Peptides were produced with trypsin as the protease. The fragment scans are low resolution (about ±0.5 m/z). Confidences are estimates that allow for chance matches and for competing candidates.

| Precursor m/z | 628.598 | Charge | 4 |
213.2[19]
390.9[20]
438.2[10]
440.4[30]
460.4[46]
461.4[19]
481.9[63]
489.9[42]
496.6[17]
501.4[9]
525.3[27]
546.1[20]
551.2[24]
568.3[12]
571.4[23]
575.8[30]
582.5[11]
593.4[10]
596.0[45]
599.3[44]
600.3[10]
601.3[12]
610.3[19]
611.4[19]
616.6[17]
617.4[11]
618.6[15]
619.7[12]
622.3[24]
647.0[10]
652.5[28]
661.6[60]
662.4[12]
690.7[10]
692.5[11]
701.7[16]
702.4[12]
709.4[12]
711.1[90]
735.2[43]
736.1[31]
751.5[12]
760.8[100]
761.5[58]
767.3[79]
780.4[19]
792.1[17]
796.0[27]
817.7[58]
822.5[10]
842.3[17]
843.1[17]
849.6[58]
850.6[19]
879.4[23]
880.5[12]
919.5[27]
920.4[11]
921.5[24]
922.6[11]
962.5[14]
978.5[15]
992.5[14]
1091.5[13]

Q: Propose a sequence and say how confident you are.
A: IVPGDVLNLAVVADTDPSLALQYK
Posterior probability: 99%

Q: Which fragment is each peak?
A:
  213.2 b2
  438.2 y3
  460.4 y8²⁺
  551.2 y4
  568.3 y10²⁺
  596.0 b12²⁺
  622.3 y5
  661.6 y12²⁺
  711.1 y13²⁺
  735.2 y6
  760.8 y14²⁺
  780.4 a8
  796.0 y15²⁺
  822.5 y7
  919.5 y8
  920.4 y8+i
  921.5 b9
  922.6 b9+i
  992.5 b10
  1091.5 b11

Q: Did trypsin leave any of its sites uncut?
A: No, none.

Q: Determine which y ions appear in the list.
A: y3, y4, y5, y6, y7, y8, y10, y12, y13, y14 and y15.

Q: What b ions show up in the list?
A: b2, b9, b10, b11 and b12.